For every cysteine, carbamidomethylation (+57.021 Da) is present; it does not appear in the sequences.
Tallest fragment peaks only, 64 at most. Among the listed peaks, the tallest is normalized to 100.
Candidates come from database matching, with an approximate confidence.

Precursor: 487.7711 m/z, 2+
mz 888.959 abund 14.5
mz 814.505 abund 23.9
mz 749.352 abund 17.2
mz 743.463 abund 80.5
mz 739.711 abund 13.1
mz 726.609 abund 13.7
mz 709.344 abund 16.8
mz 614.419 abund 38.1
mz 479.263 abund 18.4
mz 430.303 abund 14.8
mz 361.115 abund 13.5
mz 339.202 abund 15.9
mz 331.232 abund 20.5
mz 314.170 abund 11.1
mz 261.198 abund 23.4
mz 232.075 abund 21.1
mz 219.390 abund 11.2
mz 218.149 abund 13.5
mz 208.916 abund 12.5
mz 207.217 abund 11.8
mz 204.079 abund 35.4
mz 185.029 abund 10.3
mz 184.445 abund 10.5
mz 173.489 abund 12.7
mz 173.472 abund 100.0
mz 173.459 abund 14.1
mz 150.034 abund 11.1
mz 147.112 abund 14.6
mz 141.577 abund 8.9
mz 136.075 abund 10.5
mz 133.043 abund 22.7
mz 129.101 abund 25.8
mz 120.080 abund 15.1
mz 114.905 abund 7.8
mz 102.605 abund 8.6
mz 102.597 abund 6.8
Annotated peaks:
y1 +K 147.112
y2 +A 218.149
y3 +I 331.232
y4 +V 430.303
y6 +LA 614.419
y7 +E 743.463
y8 +A 814.505
b2 +CA 232.075
b3 +E 361.115
y1-18 129.101
a1 133.043
a2 204.079
p-17^2+ 479.263
AEL internal 314.170
Interpretation: CAELAVIAK (confidence 99%)
Calculated mass: 973.5267 Da | Precursor error: +1.0 ppm | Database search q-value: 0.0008 | Protein's organism: Schizosaccharomyces japonicus

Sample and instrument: Organism(s): Schizosaccharomyces japonicus. The sample: material: vegetative cells; genotype: parental strain (untagged); treatment: no bait (parental control); extract: streptavidin enrichment of biotinylated proteins. The enzyme used for digestion was trypsin. Setup: Orbitrap Fusion, HCD.